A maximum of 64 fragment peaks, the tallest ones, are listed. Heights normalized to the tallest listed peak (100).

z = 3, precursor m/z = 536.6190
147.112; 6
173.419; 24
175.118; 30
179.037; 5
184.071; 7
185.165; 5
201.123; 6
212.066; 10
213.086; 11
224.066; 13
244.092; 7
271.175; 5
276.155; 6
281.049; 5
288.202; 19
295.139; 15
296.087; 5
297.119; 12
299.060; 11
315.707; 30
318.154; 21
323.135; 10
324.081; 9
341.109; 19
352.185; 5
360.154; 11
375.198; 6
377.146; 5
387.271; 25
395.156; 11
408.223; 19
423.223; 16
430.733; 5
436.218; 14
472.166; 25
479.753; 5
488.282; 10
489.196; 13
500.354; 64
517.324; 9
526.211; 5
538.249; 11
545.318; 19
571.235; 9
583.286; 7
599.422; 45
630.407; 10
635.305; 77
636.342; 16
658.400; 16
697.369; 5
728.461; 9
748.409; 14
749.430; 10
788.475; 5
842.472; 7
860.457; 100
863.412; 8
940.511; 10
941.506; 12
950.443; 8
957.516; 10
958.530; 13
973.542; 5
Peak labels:
147.112 → y1
276.155 → y2
318.154 → y5^2
360.154 → int. PDF
423.223 → y3
430.733 → b8^2
489.196 → int. PDFE
517.324 → a5
538.249 → y4
545.318 → b5
630.407 → a6
635.305 → y5
658.400 → b6
860.457 → b8
863.412 → y7
950.443 → y8
973.542 → b9
Leading candidate: AIRGFLSDLPDFEK
Conf.: confident, 99%
PTMs: none | Molecular formula: C74H114N18O22 | Precursor mass error: -0.2 ppm | Share of listed intensity explained: 35% | Bond coverage: 9 of 13 | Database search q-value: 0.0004 | Source protein: Large ribosomal subunit protein uL10 (RPP0, P05317) | Residues: 62-75 | Precursor neutral mass: 1606.835 Da

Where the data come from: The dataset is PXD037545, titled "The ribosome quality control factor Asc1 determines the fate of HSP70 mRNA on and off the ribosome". The specimen is from Saccharomyces cerevisiae. Recorded for this sample: strain: BY4741; material: cell lysate; genotype: Asc1-3xFLAG tagged; treatment: heat shock 42°C; time: 1 h; medium: YPD; extract: anti-FLAG immunoprecipitation. The digest was prepared with trypsin. Instrument = Orbitrap Fusion.